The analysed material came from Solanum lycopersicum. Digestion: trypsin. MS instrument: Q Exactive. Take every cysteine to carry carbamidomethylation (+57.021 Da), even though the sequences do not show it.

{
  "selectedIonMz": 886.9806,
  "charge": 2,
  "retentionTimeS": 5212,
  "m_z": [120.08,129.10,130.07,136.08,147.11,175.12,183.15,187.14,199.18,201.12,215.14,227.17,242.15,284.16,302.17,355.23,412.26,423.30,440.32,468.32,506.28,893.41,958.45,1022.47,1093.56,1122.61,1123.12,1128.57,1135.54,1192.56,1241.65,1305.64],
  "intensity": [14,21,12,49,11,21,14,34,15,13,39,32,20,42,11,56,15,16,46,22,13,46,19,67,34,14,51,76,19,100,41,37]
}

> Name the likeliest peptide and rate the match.
LLAGLLGIESGQDAM[+15.9949]IR
Reliability: 0.99

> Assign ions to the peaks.
175.12 (y1); 506.28 (y4); 893.41 (y8); 1022.47 (y9); 1135.54 (y10); 1192.56 (y11); 1305.64 (y12); 227.17 (b2); 355.23 (b4); 468.32 (b5); 1128.57 (y11-CH4SO); 1241.65 (y12-CH4SO); 199.18 (a2); 440.32 (a5); 242.15 (LAG internal)